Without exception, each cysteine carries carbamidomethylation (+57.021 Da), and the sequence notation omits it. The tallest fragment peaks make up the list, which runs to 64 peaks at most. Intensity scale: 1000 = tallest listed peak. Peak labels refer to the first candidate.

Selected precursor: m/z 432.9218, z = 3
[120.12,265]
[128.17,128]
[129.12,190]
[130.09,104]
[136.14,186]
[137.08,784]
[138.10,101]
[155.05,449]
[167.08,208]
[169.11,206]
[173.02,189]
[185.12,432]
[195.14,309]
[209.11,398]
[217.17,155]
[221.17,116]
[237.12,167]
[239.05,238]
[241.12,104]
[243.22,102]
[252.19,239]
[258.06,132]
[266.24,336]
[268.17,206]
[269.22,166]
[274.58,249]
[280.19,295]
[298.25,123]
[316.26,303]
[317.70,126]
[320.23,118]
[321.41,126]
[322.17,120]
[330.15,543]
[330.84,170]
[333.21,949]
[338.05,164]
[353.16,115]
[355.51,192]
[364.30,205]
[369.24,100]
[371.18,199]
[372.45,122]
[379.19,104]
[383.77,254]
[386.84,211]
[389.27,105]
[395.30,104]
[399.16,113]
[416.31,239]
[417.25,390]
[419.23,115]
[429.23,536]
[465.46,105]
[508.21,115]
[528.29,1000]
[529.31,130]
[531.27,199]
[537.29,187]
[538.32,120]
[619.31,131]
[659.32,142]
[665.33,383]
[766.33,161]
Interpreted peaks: 137.08 is y1-H2O; 330.15 is b5^2; 155.05 is y1; 209.11 is b3^2; 417.25 is b3; 266.24 is b4^2; 280.19 is b2; 383.77 is y6^2; 252.19 is a2; 386.84 is b6^2; 268.17 is y2; 531.27 is b4; 766.33 is y6; 659.32 is b5; 389.27 is a3; 379.19 is y3-H2O
Proposed peptide: R(+10.01)LHNQLQELK(+8.01)
Match probability: 0.99
Molecular formula: C43[13C]12H95N13[15N]6O16
Theoretical neutral mass: 1295.7429 Da
Matched intensity: 32%
Protein: Kinesin-like protein KIFC1 (KIFC1, Q9BW19)
Location: 299-308
Organism: Homo sapiens

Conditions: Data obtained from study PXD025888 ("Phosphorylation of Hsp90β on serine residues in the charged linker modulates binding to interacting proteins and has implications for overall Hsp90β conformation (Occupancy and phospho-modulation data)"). Taxon: Homo sapiens. The measurements were made on Orbitrap Fusion. MS2 resolution: low (0.5 m/z tolerance).